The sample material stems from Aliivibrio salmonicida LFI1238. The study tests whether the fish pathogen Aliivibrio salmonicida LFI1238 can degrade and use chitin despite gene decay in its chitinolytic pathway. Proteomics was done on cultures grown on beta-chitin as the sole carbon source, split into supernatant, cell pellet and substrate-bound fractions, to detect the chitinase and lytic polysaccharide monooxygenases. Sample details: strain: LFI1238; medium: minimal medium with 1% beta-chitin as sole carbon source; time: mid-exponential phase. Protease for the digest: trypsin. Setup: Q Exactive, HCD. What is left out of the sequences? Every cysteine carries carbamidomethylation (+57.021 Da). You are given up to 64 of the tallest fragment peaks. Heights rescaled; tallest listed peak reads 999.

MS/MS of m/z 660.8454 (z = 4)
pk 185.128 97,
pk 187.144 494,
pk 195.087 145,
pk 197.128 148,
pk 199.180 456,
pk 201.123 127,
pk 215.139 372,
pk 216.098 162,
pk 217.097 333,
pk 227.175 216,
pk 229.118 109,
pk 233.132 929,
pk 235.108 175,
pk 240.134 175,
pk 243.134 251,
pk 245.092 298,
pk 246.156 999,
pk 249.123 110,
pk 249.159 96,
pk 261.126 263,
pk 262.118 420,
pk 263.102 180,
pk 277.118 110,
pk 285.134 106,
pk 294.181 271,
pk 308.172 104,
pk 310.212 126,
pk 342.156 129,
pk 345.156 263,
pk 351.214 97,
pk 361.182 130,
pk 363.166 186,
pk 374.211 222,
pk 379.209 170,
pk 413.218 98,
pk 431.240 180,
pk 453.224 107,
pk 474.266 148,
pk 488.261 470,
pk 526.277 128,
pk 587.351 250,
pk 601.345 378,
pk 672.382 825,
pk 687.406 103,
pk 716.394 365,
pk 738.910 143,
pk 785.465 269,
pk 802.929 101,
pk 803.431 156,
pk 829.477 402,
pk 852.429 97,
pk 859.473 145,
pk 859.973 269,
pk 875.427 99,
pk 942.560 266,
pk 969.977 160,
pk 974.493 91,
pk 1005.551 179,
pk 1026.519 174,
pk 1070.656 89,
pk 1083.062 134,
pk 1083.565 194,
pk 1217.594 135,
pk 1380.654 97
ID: FNTILLDFDRDVWGYIALGHFK
Conf.: very high
Elemental formula: C127H182N30O32
Calculated monoisotopic mass: 2639.3536 Da
Mass error: -0.4 ppm
Backbone bonds with an ion: 12 of 21
Organism: Aliivibrio salmonicida
Neutral mass: 2639.352 Da
Order not fixed by the main ion series: F1-N2, D7-W13, G14-Y15, F21-K22
Identified fragments: y2 = 294.181, y3 = 431.240, y4 = 488.261, y5 = 601.345, y6 = 672.382, y7 = 785.465, y9 = 1005.551, y16 2+ = 969.977, y17 2+ = 1026.519, y18 2+ = 1083.062, b2 = 262.118, b3 = 363.166, b2-NH3 = 245.092, b3-H2O = 345.156, internal LGH = 308.172, internal GHF = 342.156, internal ALGH = 379.209, y18 2+ isotope = 1083.565